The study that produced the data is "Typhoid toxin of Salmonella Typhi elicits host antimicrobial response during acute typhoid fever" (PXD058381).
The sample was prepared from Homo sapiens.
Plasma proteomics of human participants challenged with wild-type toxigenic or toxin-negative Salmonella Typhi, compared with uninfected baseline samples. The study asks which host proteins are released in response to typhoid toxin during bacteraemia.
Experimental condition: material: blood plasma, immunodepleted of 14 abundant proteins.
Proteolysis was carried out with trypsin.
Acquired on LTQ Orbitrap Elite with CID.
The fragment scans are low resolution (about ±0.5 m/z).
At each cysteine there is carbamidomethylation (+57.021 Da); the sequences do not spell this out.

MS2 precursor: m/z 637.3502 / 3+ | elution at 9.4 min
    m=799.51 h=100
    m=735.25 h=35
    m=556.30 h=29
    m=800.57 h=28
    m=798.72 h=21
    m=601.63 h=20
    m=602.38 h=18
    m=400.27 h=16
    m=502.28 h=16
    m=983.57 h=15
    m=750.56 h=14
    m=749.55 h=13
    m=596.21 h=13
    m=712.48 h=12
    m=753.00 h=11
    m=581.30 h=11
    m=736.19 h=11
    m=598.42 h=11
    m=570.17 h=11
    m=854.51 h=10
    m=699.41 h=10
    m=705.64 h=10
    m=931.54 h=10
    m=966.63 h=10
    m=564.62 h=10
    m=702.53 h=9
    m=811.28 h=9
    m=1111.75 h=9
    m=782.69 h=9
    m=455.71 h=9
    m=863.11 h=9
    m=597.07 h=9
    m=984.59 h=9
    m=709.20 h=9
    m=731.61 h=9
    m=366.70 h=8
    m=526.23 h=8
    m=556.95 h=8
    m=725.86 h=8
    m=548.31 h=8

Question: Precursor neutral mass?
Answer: 1909.029 Da, obtained as 3 × (m/z − 1.00728).

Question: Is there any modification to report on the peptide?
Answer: Negative.

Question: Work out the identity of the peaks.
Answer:
m/z 400.27: y7²⁺
m/z 502.28: y4
m/z 556.30: b10²⁺
m/z 581.30: y10²⁺
m/z 601.63: y5
m/z 699.41: y12²⁺
m/z 702.53: y6
m/z 725.86: y13-H2O²⁺
m/z 731.61: b14-H2O²⁺ or b7-H2O
m/z 735.25: y13²⁺
m/z 749.55: b7
m/z 799.51: y7
m/z 800.57: y7 13C
m/z 863.11: y15²⁺
m/z 983.57: b9
m/z 984.59: b9 13C
m/z 1111.75: b10

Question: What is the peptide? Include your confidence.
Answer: GQQKAHVSFKPTVAQQR (prob. 99%)

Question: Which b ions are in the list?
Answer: b7, b9 and b10.

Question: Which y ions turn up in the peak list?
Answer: y4, y5, y6, y7, y10, y12, y13 and y15.

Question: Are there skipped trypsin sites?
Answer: Number missed: 1, directly after K4.

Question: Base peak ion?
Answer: The ion at m/z 799.51 is y7, corresponding to the last 7 residues (PTVAQQR), charge 1+.